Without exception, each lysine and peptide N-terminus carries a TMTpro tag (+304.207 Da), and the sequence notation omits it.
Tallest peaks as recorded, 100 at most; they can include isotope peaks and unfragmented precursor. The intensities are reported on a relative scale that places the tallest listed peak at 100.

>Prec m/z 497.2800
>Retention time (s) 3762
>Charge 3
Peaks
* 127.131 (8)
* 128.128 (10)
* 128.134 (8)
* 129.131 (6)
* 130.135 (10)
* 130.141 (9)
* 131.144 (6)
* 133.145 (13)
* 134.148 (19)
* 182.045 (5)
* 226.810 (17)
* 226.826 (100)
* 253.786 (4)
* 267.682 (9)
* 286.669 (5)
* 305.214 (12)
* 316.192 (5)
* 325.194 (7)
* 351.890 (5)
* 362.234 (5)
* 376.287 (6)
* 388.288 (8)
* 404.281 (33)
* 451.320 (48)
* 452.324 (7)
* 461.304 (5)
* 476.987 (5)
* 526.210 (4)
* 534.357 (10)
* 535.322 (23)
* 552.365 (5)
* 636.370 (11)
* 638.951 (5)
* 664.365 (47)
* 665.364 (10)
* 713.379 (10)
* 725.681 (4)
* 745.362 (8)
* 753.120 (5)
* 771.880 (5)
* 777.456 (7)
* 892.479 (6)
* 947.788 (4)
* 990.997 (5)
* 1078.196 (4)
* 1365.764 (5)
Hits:
#1 VMELDM[+15.9949]K	confident, 99%
Modified residues: oxidation on M6
Elemental formula: C52[13C]14H114N10[15N]4O19S2
Theoretical neutral mass: 1488.8177 Da
Error: +0.3 ppm
Share of listed intensity explained: 58%
Cleavages seen: 6 of 6
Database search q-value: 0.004
Protein: Putative membrane protein (yvqG, Q6MHB4)
Protein positions: 108-114
Measured neutral mass: 1488.818 Da
Stretches of unproven order: none
Peak assignments:
451.320  y1
713.379  y3
404.281  b1
535.322  b2
664.365  b3
777.456  b4
892.479  b5
534.357  y2-CH4SO
376.287  a1
636.370  a3
305.214  intact tag
127.131  tag reporter
128.128  tag reporter
128.134  tag reporter
129.131  tag reporter
130.135  tag reporter
130.141  tag reporter
131.144  tag reporter
133.145  tag reporter
134.148  tag reporter
452.324  y1 M+1
665.364  b3 M+1

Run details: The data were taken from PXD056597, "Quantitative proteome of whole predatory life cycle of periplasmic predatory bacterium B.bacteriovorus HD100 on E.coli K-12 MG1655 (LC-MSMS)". Material from Bdellovibrio bacteriovorus HD100 was analysed. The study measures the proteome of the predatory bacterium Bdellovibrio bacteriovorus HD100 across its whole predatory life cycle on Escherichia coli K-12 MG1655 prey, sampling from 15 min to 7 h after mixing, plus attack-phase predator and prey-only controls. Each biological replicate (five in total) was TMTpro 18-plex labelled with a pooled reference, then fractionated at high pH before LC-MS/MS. The sample: strain: HD100 and K-12 MG1655; material: cell pellet; genotype: wild type; medium: Ca/HEPES buffer. Digestion was done with trypsin. The measurements were made on Orbitrap Fusion Lumos.